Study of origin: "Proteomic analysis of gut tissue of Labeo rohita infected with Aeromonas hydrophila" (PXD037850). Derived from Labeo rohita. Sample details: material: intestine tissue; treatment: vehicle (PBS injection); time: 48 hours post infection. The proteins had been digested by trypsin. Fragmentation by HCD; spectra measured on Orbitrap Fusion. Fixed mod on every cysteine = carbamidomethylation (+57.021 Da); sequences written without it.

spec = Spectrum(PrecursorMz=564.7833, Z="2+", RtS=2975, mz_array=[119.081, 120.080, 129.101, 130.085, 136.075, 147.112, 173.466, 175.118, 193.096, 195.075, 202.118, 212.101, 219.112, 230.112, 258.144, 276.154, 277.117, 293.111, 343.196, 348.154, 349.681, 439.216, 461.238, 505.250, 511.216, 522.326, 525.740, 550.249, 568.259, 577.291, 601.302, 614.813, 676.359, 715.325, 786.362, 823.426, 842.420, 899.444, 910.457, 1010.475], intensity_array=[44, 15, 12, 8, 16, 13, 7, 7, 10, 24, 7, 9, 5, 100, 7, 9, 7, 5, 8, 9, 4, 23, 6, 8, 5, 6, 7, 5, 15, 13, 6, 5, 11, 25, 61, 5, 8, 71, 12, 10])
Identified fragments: y1 147.11, y2 276.15, y3 439.22, y4 568.26, y5 715.33, y6 786.36, y7 899.44, b2 230.11, b3 343.20, y1-H2O 129.10, y1-NH3 130.09, y2-H2O 258.14, y4-H2O 550.25, y8-NH3 1010.48, y8-H2O++ 505.25, b2-H2O 212.10, a2 202.12, internal AF 219.11, internal FE 277.12, internal EY 293.11, internal AFE 348.15, internal IAFE 461.24, internal AFEY 511.22, imm F 120.08, imm Y 136.08
Possible sequences:
1. TQIAFEYEK - 99%
Mods: none
Molecular formula: C52H77N11O17
Precursor mass error: +1.9 ppm
Bonds covered: 7 of 8
Observed mass: 1127.552 Da
Order taken from the database: T1-Q2
Further peaks fit a co-eluting peptide: GYSFVTTAER (2+), giving y1 175.12, y5 577.29, y6 676.36, y7 823.43, y8 910.46